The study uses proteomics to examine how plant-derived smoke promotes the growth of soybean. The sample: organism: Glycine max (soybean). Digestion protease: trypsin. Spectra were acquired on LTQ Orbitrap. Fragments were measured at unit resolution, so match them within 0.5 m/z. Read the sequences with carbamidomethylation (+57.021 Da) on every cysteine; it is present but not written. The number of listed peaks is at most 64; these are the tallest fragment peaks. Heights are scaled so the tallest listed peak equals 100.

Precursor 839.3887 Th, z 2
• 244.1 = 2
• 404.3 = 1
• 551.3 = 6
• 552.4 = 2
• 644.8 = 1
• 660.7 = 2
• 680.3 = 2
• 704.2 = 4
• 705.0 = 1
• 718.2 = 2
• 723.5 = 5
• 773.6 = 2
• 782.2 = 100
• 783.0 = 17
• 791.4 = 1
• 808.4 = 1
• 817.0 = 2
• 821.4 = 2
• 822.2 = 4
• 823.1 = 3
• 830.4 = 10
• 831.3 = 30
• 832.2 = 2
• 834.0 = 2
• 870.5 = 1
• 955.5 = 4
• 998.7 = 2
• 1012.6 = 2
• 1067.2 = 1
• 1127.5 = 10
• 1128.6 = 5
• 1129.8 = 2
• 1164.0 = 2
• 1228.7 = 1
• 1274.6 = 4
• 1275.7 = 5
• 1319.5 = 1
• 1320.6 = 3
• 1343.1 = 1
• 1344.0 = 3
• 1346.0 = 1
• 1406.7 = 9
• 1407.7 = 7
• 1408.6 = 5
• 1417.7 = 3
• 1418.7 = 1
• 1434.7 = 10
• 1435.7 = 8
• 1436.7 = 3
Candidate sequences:
  DRPPQEFQEFCPK (confidence 99%)
Molecular formula: C74H108N20O23S
Monoisotopic mass: 1676.7617 Da
Bond coverage: 7 of 12
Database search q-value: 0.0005
Precursor neutral mass: 1676.763 Da
Residues the ladder does not order: P3-E6, F7-Q8, P12-K13
Marked peaks: y4 551.3, y4 isotope 552.4, y5 680.3, y11++ 704.2, b6 723.5, y12++ 782.2, prec-H2O++ 830.4, prec-NH3++ 831.3, y7 955.5, b9 1127.5, b9 isotope 1128.6, b10 1274.6, y11 1406.7, y11 isotope 1407.7, b11-NH3 1417.7, b11-NH3 isotope 1418.7, b11 1434.7, b11 isotope 1435.7